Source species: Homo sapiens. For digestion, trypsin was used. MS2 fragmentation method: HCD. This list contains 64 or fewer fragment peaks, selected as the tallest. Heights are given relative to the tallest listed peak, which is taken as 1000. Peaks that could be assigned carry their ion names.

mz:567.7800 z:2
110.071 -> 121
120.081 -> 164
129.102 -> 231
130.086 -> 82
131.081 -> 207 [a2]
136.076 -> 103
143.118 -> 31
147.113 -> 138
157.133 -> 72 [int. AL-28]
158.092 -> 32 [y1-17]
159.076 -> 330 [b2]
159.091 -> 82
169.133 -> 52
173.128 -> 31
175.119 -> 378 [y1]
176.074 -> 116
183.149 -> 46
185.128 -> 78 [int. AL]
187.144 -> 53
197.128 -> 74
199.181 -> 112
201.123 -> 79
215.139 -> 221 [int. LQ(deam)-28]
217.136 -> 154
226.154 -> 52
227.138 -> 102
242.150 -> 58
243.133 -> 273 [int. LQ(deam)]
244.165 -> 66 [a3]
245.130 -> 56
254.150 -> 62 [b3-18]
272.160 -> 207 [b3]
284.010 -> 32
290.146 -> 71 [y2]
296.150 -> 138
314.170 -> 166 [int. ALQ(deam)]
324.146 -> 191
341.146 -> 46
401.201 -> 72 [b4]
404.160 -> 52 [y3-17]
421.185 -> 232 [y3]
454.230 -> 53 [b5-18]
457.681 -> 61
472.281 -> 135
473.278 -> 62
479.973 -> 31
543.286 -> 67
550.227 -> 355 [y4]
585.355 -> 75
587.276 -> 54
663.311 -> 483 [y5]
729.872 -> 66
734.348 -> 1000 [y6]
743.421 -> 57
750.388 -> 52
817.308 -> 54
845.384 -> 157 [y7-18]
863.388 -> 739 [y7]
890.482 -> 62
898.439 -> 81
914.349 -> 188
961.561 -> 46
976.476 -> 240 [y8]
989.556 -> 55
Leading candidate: SALQ(deam)ALEMDR (fairly confident, 90%)
Elemental formula: C46H79N13O18S
Calculated mass: 1133.5387 Da
Error: +6.0 ppm
Matched intensity: 61%
Bond coverage: 8 of 9
Protein: Spliceosome associated factor 3, U4/U6 recycling protein (SART3, Q15020)
Observed mass: 1133.545 Da
Order not fixed by the main ion series: S1-A2